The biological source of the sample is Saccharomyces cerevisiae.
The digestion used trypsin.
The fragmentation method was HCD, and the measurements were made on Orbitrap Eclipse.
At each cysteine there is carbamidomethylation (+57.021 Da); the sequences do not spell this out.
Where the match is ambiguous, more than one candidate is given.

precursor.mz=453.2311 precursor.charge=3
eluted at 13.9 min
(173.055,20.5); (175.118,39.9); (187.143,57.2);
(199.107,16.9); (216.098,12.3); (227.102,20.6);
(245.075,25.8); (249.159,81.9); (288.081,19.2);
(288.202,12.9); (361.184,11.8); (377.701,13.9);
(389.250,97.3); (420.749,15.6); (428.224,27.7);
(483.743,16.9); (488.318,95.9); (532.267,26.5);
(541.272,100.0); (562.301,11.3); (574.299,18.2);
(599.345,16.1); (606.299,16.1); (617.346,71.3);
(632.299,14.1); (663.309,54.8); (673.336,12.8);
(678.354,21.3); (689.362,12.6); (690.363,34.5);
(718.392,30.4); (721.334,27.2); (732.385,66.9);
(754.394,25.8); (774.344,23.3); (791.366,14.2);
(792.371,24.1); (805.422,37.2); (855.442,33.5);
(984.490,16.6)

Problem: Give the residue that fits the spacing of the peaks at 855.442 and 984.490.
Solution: The gap amounts to 129.048; the matching residue is glutamate (E) at residue mass 129.043.

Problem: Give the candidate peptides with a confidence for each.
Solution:
1. YIPETHSNLQR, 0.99

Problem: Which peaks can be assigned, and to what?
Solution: {"175.12": "y1", "249.16": "a2", "361.18": "y9^3", "377.70": "y6^2", "428.22": "y7^2", "483.74": "y8-H2O^2", "532.27": "y9-H2O^2", "541.27": "y9^2", "754.39": "y6", "855.44": "y7", "984.49": "y8"}